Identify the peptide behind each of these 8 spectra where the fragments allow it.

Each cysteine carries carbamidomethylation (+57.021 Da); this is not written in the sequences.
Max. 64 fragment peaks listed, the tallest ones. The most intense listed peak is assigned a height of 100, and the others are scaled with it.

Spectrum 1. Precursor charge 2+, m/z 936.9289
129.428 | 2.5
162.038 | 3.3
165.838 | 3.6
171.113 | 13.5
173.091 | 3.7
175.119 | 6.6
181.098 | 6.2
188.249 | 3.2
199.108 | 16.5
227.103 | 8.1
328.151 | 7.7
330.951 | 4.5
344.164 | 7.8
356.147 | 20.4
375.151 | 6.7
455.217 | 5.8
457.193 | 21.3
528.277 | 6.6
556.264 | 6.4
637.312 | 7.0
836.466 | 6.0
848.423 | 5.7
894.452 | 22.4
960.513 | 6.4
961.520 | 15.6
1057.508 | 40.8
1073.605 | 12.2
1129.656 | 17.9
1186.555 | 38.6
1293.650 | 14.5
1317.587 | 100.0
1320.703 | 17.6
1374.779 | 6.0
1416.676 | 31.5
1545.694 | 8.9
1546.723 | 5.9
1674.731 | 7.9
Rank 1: TPEEVMEYSAVFWER (prob. 0.99)
Mods: none
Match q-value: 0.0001
Order taken from the database: T1-P2, S9-V11, F12-E14
Peaks accounted for:
129.428 | 2.5 <?>
162.038 | 3.3 <?>
165.838 | 3.6 <?>
171.113 | 13.5 <a2>
173.091 | 3.7 <?>
175.119 | 6.6 <y1>
181.098 | 6.2 <b2-H2O>
188.249 | 3.2 <?>
199.108 | 16.5 <b2>
227.103 | 8.1 <internal PE>
328.151 | 7.7 <b3>
330.951 | 4.5 <?>
344.164 | 7.8 <?>
356.147 | 20.4 <internal PEE>
375.151 | 6.7 <?>
455.217 | 5.8 <internal PEEV>
457.193 | 21.3 <b4>
528.277 | 6.6 <?>
556.264 | 6.4 <b5>
637.312 | 7.0 <y4>
836.466 | 6.0 <?>
848.423 | 5.7 <?>
894.452 | 22.4 <y7>
960.513 | 6.4 <?>
961.520 | 15.6 <?>
1057.508 | 40.8 <y8>
1073.605 | 12.2 <?>
1129.656 | 17.9 <?>
1186.555 | 38.6 <y9>
1293.650 | 14.5 <?>
1317.587 | 100.0 <y10>
1320.703 | 17.6 <?>
1374.779 | 6.0 <?>
1416.676 | 31.5 <y11>
1545.694 | 8.9 <y12>
1546.723 | 5.9 <?>
1674.731 | 7.9 <y13>

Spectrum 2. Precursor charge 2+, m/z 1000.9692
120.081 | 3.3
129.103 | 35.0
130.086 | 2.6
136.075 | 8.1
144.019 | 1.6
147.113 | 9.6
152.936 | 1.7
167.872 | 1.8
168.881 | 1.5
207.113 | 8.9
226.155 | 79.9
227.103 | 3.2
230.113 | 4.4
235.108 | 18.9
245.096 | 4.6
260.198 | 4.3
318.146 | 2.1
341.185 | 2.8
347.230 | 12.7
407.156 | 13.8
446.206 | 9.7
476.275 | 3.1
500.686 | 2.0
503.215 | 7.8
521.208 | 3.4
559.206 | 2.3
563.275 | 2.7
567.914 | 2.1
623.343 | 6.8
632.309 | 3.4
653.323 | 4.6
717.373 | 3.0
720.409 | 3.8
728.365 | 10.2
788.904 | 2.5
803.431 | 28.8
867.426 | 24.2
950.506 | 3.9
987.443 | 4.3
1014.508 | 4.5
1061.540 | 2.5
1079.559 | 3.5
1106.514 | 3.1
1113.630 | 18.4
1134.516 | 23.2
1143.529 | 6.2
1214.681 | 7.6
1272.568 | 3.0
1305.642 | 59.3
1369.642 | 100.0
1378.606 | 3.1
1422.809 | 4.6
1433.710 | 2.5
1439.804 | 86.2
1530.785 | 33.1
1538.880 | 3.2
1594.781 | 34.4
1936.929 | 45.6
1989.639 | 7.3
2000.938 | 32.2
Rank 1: YAGDPKPEEFPM[Oxidation]FESLK (prob. 0.99)
Mods: oxidation on M12
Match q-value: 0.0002
Order taken from the database: Y1-A2, G3-D4, P5-K6, P11-M12
Peaks accounted for:
120.081 | 3.3 <F immonium>
129.103 | 35.0 <y1-H2O>
130.086 | 2.6 <y1-NH3>
136.075 | 8.1 <Y immonium>
144.019 | 1.6 <?>
147.113 | 9.6 <y1>
152.936 | 1.7 <?>
167.872 | 1.8 <?>
168.881 | 1.5 <?>
207.113 | 8.9 <a2>
226.155 | 79.9 <?>
227.103 | 3.2 <?>
230.113 | 4.4 <?>
235.108 | 18.9 <b2>
245.096 | 4.6 <?>
260.198 | 4.3 <y2>
318.146 | 2.1 <?>
341.185 | 2.8 <internal DPK>
347.230 | 12.7 <y3>
407.156 | 13.8 <b4>
446.206 | 9.7 <?>
476.275 | 3.1 <y4>
500.686 | 2.0 <?>
503.215 | 7.8 <internal PEEF>
521.208 | 3.4 <internal EFPM[Oxidation]>
559.206 | 2.3 <?>
563.275 | 2.7 <y9-H2O++>
567.914 | 2.1 <?>
623.343 | 6.8 <y5>
632.309 | 3.4 <b6>
653.323 | 4.6 <?>
717.373 | 3.0 <?>
720.409 | 3.8 <?>
728.365 | 10.2 <internal PKPEEF>
788.904 | 2.5 <y13-H2O++>
803.431 | 28.8 <y7-CH4SO>
867.426 | 24.2 <y7>
950.506 | 3.9 <y8-CH4SO>
987.443 | 4.3 <b9>
1014.508 | 4.5 <y8>
1061.540 | 2.5 <?>
1079.559 | 3.5 <?>
1106.514 | 3.1 <a10>
1113.630 | 18.4 <?>
1134.516 | 23.2 <b10>
1143.529 | 6.2 <y9>
1214.681 | 7.6 <?>
1272.568 | 3.0 <y10>
1305.642 | 59.3 <y11-CH4SO>
1369.642 | 100.0 <y11>
1378.606 | 3.1 <b12>
1422.809 | 4.6 <?>
1433.710 | 2.5 <?>
1439.804 | 86.2 <?>
1530.785 | 33.1 <y13-CH4SO>
1538.880 | 3.2 <?>
1594.781 | 34.4 <y13>
1936.929 | 45.6 <?>
1989.639 | 7.3 <?>
2000.938 | 32.2 <parent>

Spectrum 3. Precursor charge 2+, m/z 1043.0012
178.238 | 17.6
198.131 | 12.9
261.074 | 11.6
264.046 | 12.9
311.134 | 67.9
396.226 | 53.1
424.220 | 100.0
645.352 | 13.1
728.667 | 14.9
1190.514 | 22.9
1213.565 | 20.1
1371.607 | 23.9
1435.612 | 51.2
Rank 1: [Gln->pyro-Glu]-QQAIILGTSPDM[Oxidation]IDNAENR (prob. 0.60)
Peaks accounted for:
178.238 | 17.6 <?>
198.131 | 12.9 <?>
261.074 | 11.6 <?>
264.046 | 12.9 <?>
311.134 | 67.9 <b3>
396.226 | 53.1 <a4>
424.220 | 100.0 <b4>
645.352 | 13.1 <?>
728.667 | 14.9 <?>
1190.514 | 22.9 <y10>
1213.565 | 20.1 <?>
1371.607 | 23.9 <y13-CH4SO>
1435.612 | 51.2 <y13>

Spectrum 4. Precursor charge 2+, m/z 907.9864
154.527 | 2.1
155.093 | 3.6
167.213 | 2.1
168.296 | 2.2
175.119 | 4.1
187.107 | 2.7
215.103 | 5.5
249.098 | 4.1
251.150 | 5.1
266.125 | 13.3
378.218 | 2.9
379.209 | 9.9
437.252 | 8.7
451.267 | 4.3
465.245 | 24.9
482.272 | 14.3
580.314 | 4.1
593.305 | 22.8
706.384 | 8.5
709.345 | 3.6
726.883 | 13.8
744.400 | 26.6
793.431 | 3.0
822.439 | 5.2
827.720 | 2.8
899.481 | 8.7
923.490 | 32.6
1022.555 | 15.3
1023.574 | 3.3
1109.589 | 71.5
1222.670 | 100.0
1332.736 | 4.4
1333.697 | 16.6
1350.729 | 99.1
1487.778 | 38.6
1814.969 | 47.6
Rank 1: DVIHQLSVTLEELYR (prob. 0.99)
Mods: none
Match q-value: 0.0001
Order taken from the database: D1-V2, L13-Y14
Peaks accounted for:
154.527 | 2.1 <?>
155.093 | 3.6 <?>
167.213 | 2.1 <?>
168.296 | 2.2 <?>
175.119 | 4.1 <y1>
187.107 | 2.7 <a2>
215.103 | 5.5 <b2>
249.098 | 4.1 <?>
251.150 | 5.1 <internal IH>
266.125 | 13.3 <internal HQ>
378.218 | 2.9 <?>
379.209 | 9.9 <internal IHQ>
437.252 | 8.7 <a4>
451.267 | 4.3 <y3>
465.245 | 24.9 <b4>
482.272 | 14.3 <?>
580.314 | 4.1 <y4>
593.305 | 22.8 <b5>
706.384 | 8.5 <b6>
709.345 | 3.6 <y5>
726.883 | 13.8 <?>
744.400 | 26.6 <y12++>
793.431 | 3.0 <b7>
822.439 | 5.2 <y6>
827.720 | 2.8 <?>
899.481 | 8.7 <parent-NH3++>
923.490 | 32.6 <y7>
1022.555 | 15.3 <y8>
1023.574 | 3.3 <?>
1109.589 | 71.5 <y9>
1222.670 | 100.0 <y10>
1332.736 | 4.4 <y11-H2O>
1333.697 | 16.6 <y11-NH3>
1350.729 | 99.1 <y11>
1487.778 | 38.6 <y12>
1814.969 | 47.6 <parent>

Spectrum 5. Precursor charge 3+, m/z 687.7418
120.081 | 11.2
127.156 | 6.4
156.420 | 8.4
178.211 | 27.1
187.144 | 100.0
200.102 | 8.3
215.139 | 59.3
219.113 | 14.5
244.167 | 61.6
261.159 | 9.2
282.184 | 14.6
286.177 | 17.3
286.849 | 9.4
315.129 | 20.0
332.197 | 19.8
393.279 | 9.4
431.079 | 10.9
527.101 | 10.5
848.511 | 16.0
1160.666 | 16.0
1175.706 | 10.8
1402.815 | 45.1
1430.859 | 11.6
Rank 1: TLAFLLPALIHIDGQTIPK (prob. 0.60)
Peaks accounted for:
120.081 | 11.2 <F immonium>
127.156 | 6.4 <?>
156.420 | 8.4 <?>
178.211 | 27.1 <?>
187.144 | 100.0 <a2>
200.102 | 8.3 <?>
215.139 | 59.3 <b2>
219.113 | 14.5 <internal AF>
244.167 | 61.6 <y2>
261.159 | 9.2 <internal FL>
282.184 | 14.6 <internal LPA>
286.177 | 17.3 <b3>
286.849 | 9.4 <?>
315.129 | 20.0 <?>
332.197 | 19.8 <internal LAF>
393.279 | 9.4 <?>
431.079 | 10.9 <?>
527.101 | 10.5 <?>
848.511 | 16.0 <?>
1160.666 | 16.0 <?>
1175.706 | 10.8 <?>
1402.815 | 45.1 <y13>
1430.859 | 11.6 <?>

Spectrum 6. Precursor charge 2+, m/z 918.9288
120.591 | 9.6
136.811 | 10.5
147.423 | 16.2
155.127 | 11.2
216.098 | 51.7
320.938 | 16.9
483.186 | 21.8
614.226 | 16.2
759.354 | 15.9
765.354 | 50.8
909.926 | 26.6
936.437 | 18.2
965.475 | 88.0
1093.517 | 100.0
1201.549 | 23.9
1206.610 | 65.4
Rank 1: QGAENMIQSISSSNQSR (prob. 0.90)
Mods: none
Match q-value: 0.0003
Order taken from the database: Q1-M6, S9-I10, S11-R17
Peaks accounted for:
120.591 | 9.6 <?>
136.811 | 10.5 <?>
147.423 | 16.2 <?>
155.127 | 11.2 <?>
216.098 | 51.7 <internal QS>
320.938 | 16.9 <?>
483.186 | 21.8 <b5-NH3>
614.226 | 16.2 <b6-NH3>
759.354 | 15.9 <?>
765.354 | 50.8 <y7>
909.926 | 26.6 <parent-H2O++>
936.437 | 18.2 <?>
965.475 | 88.0 <y9>
1093.517 | 100.0 <y10>
1201.549 | 23.9 <?>
1206.610 | 65.4 <y11>

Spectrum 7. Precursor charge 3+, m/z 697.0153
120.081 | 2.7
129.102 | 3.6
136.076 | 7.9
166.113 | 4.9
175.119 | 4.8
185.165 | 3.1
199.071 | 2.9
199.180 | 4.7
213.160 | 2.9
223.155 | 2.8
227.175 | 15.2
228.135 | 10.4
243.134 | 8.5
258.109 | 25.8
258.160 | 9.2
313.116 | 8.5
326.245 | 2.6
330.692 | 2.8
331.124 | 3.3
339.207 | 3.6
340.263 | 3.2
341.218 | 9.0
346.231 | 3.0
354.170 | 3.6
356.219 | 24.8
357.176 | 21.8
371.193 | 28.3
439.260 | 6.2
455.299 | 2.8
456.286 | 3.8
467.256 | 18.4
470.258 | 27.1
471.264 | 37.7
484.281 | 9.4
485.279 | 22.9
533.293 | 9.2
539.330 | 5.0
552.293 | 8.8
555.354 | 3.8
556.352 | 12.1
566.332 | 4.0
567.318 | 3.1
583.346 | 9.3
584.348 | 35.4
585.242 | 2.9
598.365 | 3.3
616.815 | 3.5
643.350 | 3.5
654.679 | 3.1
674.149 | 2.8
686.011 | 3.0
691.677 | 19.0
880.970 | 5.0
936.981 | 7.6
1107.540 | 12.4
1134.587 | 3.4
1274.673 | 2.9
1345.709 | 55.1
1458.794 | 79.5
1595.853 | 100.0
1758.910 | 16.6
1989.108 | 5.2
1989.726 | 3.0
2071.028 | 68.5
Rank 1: ESNYHLLESVQESLERR (prob. 0.99)
Mods: none
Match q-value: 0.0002
Order taken from the database: E1-S2, S9-E12, S13-E15
Peaks accounted for:
120.081 | 2.7 <?>
129.102 | 3.6 <?>
136.076 | 7.9 <Y immonium>
166.113 | 4.9 <y2++>
175.119 | 4.8 <y1>
185.165 | 3.1 <?>
199.071 | 2.9 <b2-H2O>
199.180 | 4.7 <?>
213.160 | 2.9 <?>
223.155 | 2.8 <?>
227.175 | 15.2 <?>
228.135 | 10.4 <?>
243.134 | 8.5 <?>
258.109 | 25.8 <?>
258.160 | 9.2 <?>
313.116 | 8.5 <b3-H2O>
326.245 | 2.6 <?>
330.692 | 2.8 <y5++>
331.124 | 3.3 <b3>
339.207 | 3.6 <?>
340.263 | 3.2 <?>
341.218 | 9.0 <?>
346.231 | 3.0 <?>
354.170 | 3.6 <?>
356.219 | 24.8 <internal LLE>
357.176 | 21.8 <internal VQE>
371.193 | 28.3 <?>
439.260 | 6.2 <?>
455.299 | 2.8 <?>
456.286 | 3.8 <?>
467.256 | 18.4 <?>
470.258 | 27.1 <?>
471.264 | 37.7 <?>
484.281 | 9.4 <?>
485.279 | 22.9 <?>
533.293 | 9.2 <?>
539.330 | 5.0 <?>
552.293 | 8.8 <y9++>
555.354 | 3.8 <?>
556.352 | 12.1 <?>
566.332 | 4.0 <?>
567.318 | 3.1 <?>
583.346 | 9.3 <?>
584.348 | 35.4 <?>
585.242 | 2.9 <?>
598.365 | 3.3 <?>
616.815 | 3.5 <y10++>
643.350 | 3.5 <y5-NH3>
654.679 | 3.1 <?>
674.149 | 2.8 <?>
686.011 | 3.0 <?>
691.677 | 19.0 <?>
880.970 | 5.0 <?>
936.981 | 7.6 <y15++>
1107.540 | 12.4 <?>
1134.587 | 3.4 <?>
1274.673 | 2.9 <?>
1345.709 | 55.1 <y11>
1458.794 | 79.5 <y12>
1595.853 | 100.0 <y13>
1758.910 | 16.6 <y14>
1989.108 | 5.2 <?>
1989.726 | 3.0 <?>
2071.028 | 68.5 <?>

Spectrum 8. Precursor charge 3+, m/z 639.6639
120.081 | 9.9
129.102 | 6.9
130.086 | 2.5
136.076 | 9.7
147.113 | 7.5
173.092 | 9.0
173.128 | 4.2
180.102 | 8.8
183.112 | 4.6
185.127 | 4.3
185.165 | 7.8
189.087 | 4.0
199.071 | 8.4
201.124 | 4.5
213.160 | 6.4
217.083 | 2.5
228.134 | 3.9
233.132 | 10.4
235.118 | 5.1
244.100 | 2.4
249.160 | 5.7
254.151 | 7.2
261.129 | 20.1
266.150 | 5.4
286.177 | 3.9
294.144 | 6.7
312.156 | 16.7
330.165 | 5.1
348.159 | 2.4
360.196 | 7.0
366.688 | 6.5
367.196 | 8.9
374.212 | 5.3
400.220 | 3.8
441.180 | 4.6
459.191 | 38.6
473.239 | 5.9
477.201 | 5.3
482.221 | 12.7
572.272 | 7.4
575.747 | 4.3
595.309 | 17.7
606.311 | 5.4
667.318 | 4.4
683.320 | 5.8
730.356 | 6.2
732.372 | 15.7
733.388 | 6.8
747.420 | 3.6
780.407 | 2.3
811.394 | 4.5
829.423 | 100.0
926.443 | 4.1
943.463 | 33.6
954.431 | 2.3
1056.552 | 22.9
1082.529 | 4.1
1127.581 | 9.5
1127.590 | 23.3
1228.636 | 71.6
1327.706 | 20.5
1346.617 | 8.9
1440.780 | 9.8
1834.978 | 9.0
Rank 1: ESLM[Oxidation]LVTALNPHIGYDK (prob. 0.99)
Mods: oxidation on M4
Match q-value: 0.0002
Order taken from the database: E1-S2, G14-D16
Peaks accounted for:
120.081 | 9.9 <?>
129.102 | 6.9 <y1-H2O>
130.086 | 2.5 <y1-NH3>
136.076 | 9.7 <Y immonium>
147.113 | 7.5 <y1>
173.092 | 9.0 <internal TA>
173.128 | 4.2 <internal SL-CO>
180.102 | 8.8 <?>
183.112 | 4.6 <internal SL-H2O>
185.127 | 4.3 <internal AL>
185.165 | 7.8 <internal LV-CO>
189.087 | 4.0 <a2>
199.071 | 8.4 <b2-H2O>
201.124 | 4.5 <internal SL>
213.160 | 6.4 <internal LV>
217.083 | 2.5 <b2>
228.134 | 3.9 <internal LN>
233.132 | 10.4 <internal LM[Oxidation]-CO>
235.118 | 5.1 <internal PH>
244.100 | 2.4 <?>
249.160 | 5.7 <?>
254.151 | 7.2 <?>
261.129 | 20.1 <internal LM[Oxidation]>
266.150 | 5.4 <?>
286.177 | 3.9 <internal TAL>
294.144 | 6.7 <?>
312.156 | 16.7 <b3-H2O>
330.165 | 5.1 <b3>
348.159 | 2.4 <internal SLM[Oxidation]>
360.196 | 7.0 <internal M[Oxidation]LV>
366.688 | 6.5 <y6++>
367.196 | 8.9 <?>
374.212 | 5.3 <internal LM[Oxidation]L>
400.220 | 3.8 <internal TALN>
441.180 | 4.6 <?>
459.191 | 38.6 <b4-H2O>
473.239 | 5.9 <?>
477.201 | 5.3 <b4>
482.221 | 12.7 <y4>
572.272 | 7.4 <b5-H2O>
575.747 | 4.3 <?>
595.309 | 17.7 <y5>
606.311 | 5.4 <y11-NH3++>
667.318 | 4.4 <?>
683.320 | 5.8 <internal PHIGYD>
730.356 | 6.2 <?>
732.372 | 15.7 <y6>
733.388 | 6.8 <?>
747.420 | 3.6 <?>
780.407 | 2.3 <?>
811.394 | 4.5 <?>
829.423 | 100.0 <y7>
926.443 | 4.1 <y8-NH3>
943.463 | 33.6 <y8>
954.431 | 2.3 <?>
1056.552 | 22.9 <y9>
1082.529 | 4.1 <?>
1127.581 | 9.5 <y10>
1127.590 | 23.3 <?>
1228.636 | 71.6 <y11>
1327.706 | 20.5 <y12>
1346.617 | 8.9 <?>
1440.780 | 9.8 <y13>
1834.978 | 9.0 <?>

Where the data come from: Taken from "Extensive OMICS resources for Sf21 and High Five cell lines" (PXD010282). The study covers Spodoptera frugiperda and Trichoplusia ni. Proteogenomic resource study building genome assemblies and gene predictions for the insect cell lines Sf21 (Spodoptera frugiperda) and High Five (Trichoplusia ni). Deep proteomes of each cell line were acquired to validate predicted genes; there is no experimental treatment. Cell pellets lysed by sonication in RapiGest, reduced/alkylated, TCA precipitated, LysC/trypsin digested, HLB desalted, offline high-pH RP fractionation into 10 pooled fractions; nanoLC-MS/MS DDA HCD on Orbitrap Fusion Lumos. The digestion used trypsin. The software merged each recognised isotope cluster into one peak at charge 1.